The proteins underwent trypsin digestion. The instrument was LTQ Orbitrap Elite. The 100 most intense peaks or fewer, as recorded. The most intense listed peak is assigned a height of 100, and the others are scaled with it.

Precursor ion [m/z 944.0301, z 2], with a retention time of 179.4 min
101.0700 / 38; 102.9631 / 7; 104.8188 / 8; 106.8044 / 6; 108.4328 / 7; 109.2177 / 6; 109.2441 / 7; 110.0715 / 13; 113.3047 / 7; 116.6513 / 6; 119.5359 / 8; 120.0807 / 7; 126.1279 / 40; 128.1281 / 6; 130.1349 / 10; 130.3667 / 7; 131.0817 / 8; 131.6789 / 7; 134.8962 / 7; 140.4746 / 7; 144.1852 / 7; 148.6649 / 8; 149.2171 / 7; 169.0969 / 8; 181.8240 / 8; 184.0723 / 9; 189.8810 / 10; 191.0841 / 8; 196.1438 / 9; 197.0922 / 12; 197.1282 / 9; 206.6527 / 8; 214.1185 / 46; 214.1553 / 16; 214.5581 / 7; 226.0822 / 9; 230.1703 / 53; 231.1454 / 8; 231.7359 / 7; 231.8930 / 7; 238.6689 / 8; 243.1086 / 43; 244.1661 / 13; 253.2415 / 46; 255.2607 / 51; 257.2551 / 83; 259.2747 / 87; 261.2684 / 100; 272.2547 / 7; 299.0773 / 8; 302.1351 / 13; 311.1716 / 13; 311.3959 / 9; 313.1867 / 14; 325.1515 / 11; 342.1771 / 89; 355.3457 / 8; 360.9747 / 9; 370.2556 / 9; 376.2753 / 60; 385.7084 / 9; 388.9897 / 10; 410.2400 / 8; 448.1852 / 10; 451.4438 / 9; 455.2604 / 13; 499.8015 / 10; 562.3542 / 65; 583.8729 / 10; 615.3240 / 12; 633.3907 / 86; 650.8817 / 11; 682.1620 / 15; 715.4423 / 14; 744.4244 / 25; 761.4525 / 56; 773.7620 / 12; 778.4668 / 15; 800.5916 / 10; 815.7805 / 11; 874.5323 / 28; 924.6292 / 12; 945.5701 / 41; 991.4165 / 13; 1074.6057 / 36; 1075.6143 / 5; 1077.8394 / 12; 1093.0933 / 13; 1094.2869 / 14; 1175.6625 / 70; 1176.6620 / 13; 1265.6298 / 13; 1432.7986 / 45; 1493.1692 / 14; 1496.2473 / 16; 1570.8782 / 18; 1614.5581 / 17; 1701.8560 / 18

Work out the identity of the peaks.
342.1771 b3; 633.3907 y3; 1175.6625 y8; 562.3542 y2; 376.2753 y1; 761.4525 y4; 230.1703 whole tag; 214.1185 b2; 1432.7986 y11; 126.1279 reporter; 101.0700 imm Q; 1074.6057 y7; 874.5323 y5; 744.4244 y4-NH3; 313.1867 int AIQ; 455.2604 b4; 302.1351 int TEA; 1176.6620 y8 13C; 197.0922 b2-NH3; 325.1515 b3-NH3; 130.1349 reporter; 128.1281 reporter; 1075.6143 y7 13C

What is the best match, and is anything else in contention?
1. VNQIGSITEAIQAWK[TMT6plex] | 0.99

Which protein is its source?
Enolase (MGAL_10B060766, A0A8B6C2P9), residues 345 to 359 (shared; other genes: 1).

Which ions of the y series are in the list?
y1, y2, y3, y4, y5, y7, y8 and y11.

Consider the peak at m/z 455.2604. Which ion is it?
That peak, m/z 455.2604, is b4: the first 4 residues (VNQI), charge 1+.